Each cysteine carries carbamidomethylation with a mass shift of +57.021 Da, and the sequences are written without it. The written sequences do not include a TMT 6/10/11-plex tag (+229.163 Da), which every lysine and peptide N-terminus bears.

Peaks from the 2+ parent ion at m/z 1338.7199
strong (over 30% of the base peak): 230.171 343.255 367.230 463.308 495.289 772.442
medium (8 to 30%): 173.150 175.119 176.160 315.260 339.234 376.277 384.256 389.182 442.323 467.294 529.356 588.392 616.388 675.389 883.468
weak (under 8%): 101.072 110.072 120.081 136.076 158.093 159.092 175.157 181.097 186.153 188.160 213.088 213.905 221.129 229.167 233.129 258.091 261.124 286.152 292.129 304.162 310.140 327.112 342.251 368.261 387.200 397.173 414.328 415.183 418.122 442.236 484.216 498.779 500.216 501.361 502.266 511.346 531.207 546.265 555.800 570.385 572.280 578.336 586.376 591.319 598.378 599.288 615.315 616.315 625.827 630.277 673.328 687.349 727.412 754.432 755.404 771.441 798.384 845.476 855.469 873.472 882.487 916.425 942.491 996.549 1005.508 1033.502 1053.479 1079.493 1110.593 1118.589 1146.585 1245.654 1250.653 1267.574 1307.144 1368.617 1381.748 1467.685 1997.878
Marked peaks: 230.171 = cleaved tag | 772.442 = y5 | 463.308 = y2 | 495.289 = b2 | 367.230 = b1 | 883.468 = b5 | 675.389 = y4 | 339.234 = a1 | 467.294 = a2 | 389.182 = QPY internal | 376.277 = y1 | 578.336 = y3 | 727.412 = a4 | 755.404 = b4 | 754.432 = y5-18 | 625.827 = b9-18^2 | 1110.593 = b7 | 120.081 = immonium F | 616.315 = PYQLN internal | 136.076 = immonium Y | 502.266 = PYQL internal | 855.469 = a5 | 996.549 = b6 | 687.349 = PYQLNA internal | 397.173 = PPDS internal | 1250.653 = b9-18 | 110.072 = immonium H | 882.487 = y6-18 | 101.072 = immonium Q | 310.140 = PPD internal | 1381.748 = b10
Rank 1: HQPYQLNASLFTFQPPDSK [confident]
Modified residues: only the fixed ones | Elemental formula: C118[13C]8H188N28[15N]2O34 | Precursor mass error: +5.2 ppm | Source protein: Synaptopodin-2 (Synpo2, Q91YE8) | Position in protein: 960-978 | Residues the ladder does not order: P3-Y4, A8-L10, F11-Q14
Probably co-isolated: LVSSPCCIVTSTYGWTANM[Oxidation]ER (2+, m/z 1339.14): 175.119 = y1 | 304.162 = y2 | 442.323 = b2 | 529.356 = b3 | 616.388 = b4 | 873.472 = b6 | 1033.502 = b7 | 1146.585 = b8 | 1245.654 = b9

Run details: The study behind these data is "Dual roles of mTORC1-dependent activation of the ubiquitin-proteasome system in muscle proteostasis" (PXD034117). Sample from Mus musculus. Sample conditions: material: skeletal muscle. Proteolysis was carried out with trypsin. Instrument for these spectra: Q Exactive HF.